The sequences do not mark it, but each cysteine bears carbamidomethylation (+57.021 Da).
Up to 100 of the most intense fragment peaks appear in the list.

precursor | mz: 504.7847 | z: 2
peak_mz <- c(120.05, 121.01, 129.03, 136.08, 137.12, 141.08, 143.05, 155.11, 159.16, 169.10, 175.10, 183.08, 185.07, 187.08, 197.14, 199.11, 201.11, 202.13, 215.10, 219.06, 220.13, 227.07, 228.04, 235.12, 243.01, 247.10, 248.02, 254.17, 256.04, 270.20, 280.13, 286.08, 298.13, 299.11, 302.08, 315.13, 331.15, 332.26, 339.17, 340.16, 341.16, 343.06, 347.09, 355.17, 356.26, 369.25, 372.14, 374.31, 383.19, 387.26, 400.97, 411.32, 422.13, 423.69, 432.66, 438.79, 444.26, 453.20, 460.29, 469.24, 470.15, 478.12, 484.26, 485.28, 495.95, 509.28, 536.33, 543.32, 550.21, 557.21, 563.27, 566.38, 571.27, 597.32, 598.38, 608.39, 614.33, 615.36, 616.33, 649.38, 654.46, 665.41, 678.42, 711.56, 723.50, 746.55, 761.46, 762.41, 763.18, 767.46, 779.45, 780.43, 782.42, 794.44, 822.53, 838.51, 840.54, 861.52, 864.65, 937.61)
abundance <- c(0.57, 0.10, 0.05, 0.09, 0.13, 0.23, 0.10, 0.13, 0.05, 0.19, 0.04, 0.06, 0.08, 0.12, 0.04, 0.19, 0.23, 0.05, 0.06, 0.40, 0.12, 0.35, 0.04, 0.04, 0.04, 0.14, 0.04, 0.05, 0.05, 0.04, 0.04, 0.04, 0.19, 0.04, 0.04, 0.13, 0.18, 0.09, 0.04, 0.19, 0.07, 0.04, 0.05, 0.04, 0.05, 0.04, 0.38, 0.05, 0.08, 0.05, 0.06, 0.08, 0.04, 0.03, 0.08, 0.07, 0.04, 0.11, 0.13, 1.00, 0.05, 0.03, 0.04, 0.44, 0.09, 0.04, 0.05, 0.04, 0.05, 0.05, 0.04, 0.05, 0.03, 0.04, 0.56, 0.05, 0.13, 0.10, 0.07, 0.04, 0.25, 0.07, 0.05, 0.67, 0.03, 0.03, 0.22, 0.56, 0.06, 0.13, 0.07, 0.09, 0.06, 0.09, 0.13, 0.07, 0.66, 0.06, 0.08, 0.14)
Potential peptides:
1. APEILLGCK[+8.0142]: 0.99
Modified residues: a heavy SILAC label on K9
Chemical formula: C38[13C]6H77N9[15N]2O13S
Error: -1.6 ppm
Intensity explained: 41%
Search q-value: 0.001
Source protein: Cyclin-dependent kinase 2 (CDK2, P24941)
Location: 170-178
Measured neutral mass: 1007.555 Da
Fragment annotation: 137.12 is y1-H2O; 141.08 is a2; 155.11 is y1; 169.10 is b2; 270.20 is a3; 280.13 is b3-H2O; 298.13 is b3; 315.13 is y2; 355.17 is y3-NH3; 372.14 is y3; 411.32 is b4; 469.24 is y8++; 485.28 is y4; 495.95 is prec-H2O++; 598.38 is y5; 711.56 is y6; 822.53 is y7-H2O; 840.54 is y7; 937.61 is y8

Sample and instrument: Material from Homo sapiens was analysed. Recorded for this sample: strain: HEK293 Flp-In T-REx; material: whole cell lysate; medium: SILAC DMEM high glucose with 10% dialyzed FBS; time: 72 h after siRNA transfection; silac mix: TRABD siRNA versus non-targeting siRNA. Enzymatic digestion was performed using trypsin. Fragmentation: HCD; instrument: Orbitrap Ascend. The fragment scans are low resolution (about ±0.5 m/z).